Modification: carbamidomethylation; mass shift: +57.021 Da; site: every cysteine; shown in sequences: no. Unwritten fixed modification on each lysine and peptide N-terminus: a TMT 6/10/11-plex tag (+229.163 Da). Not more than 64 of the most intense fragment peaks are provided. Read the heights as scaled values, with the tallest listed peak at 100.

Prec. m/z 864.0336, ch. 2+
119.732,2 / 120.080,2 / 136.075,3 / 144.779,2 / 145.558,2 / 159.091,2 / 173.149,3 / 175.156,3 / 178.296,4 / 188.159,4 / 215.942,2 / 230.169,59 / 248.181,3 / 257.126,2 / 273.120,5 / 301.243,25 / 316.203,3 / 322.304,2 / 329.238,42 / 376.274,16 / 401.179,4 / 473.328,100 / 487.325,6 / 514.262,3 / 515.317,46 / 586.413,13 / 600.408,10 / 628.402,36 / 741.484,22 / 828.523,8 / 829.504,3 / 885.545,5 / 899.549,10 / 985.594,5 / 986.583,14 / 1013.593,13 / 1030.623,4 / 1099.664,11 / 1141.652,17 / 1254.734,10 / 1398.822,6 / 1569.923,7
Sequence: VWIISGQQLPK - 99%
Elemental formula: C76[13C]8H137N17[15N]2O19
Calculated mass: 1726.0547 Da
Precursor mass error: -1.2 ppm
Backbone bonds with an ion: 10 of 10
Observed mass: 1726.053 Da
Order taken from the database: none
Assignments: 376.274 is y1; 473.328 is y2; 586.413 is y3; 899.549 is y6; 986.583 is y7; 1099.664 is y8; 1398.822 is y10; 329.238 is b1; 515.317 is b2; 628.402 is b3; 741.484 is b4; 828.523 is b5; 885.545 is b6; 1013.593 is b7; 1141.652 is b8; 1254.734 is b9; 301.243 is a1; 487.325 is a2; 600.408 is a3; 257.126 is internal-QQ; 273.120 is internal-SGQ; 401.179 is internal-SGQQ; 159.091 is immonium W; 230.169 is tag ion

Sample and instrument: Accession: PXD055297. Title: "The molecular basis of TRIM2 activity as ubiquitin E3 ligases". Species in the dataset: Homo sapiens and Mus musculus. The sample was digested using trypsin. How were the ions fragmented? By HCD.